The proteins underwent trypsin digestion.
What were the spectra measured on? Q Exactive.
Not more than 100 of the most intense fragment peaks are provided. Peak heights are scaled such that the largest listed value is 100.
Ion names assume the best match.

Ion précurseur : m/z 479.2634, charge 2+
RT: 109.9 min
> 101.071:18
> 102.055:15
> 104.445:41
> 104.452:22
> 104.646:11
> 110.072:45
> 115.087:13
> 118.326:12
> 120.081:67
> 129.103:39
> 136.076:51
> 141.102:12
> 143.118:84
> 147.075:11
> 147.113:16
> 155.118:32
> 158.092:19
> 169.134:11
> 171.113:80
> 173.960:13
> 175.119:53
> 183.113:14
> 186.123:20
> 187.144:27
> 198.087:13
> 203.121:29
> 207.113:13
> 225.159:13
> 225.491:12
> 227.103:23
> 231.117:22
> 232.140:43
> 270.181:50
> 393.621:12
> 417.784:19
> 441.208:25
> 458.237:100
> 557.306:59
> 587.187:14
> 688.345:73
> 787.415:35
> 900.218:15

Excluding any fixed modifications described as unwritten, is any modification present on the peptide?
Modifications to report: none.

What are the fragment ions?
{"175.119": "y1", "232.140": "y2", "458.237": "y4", "557.306": "y5", "688.345": "y6", "787.415": "y7", "171.113": "b2", "270.181": "b3", "158.092": "y1-NH3", "441.208": "y4-NH3", "143.118": "a2", "203.121": "internal VM-CO", "227.103": "internal PE", "231.117": "internal VM", "102.055": "Imm-E"}

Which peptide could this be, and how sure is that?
{"GLVMVPEGR": "secure"}

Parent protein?
ABC transporter, ATP-binding protein (L490_1826, A0ABR4RDE6), residues 83 to 91.

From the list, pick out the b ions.
b2 and b3.

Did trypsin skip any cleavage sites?
Count: 0.